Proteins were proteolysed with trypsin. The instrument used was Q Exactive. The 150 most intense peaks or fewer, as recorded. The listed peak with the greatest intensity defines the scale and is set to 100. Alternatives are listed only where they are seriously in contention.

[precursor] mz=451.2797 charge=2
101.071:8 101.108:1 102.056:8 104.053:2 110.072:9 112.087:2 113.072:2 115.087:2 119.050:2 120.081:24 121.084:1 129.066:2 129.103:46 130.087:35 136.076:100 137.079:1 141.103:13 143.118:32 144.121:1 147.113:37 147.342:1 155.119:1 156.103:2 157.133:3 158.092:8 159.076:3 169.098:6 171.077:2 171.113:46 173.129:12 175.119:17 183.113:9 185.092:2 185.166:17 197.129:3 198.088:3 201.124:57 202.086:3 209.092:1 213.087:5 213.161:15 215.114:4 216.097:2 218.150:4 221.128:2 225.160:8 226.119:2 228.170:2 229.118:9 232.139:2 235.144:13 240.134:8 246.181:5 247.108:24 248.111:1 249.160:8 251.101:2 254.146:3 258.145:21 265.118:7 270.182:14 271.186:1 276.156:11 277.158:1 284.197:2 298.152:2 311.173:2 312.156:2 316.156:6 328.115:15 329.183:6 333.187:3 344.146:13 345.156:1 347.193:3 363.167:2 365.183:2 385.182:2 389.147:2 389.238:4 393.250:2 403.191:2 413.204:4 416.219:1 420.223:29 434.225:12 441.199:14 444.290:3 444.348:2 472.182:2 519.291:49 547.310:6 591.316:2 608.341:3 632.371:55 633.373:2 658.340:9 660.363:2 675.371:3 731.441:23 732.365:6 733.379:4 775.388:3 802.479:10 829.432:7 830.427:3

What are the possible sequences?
{"VAVLVSTGR": "secure, 99%"}

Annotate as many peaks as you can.
immonium R-NH3 at 112.087, a2 at 143.118, a2 isotope at 144.121, y1-NH3 at 158.092, b2 at 171.113, y1 at 175.119, y2-NH3 at 215.114, y2 at 232.139, b3 at 270.182, b3 isotope at 271.186, int. AVL at 284.197, y3 at 333.187, y4-NH3 at 403.191, y4 at 420.223, y5 at 519.291, y6 at 632.371, y6 isotope at 633.373, y7 at 731.441, y8 at 802.479

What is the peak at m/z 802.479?
At m/z 802.479 the ion is y8, which denotes the last 8 residues (AVLVSTGR), charge 1+.

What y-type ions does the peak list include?
y1, y2, y3, y4, y5, y6, y7 and y8.

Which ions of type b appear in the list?
b2 and b3.

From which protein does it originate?
Tetratricopeptide repeat protein (HMPREF9195_00764, A0AA87TFE4, Treponema medium), residues 101 to 109.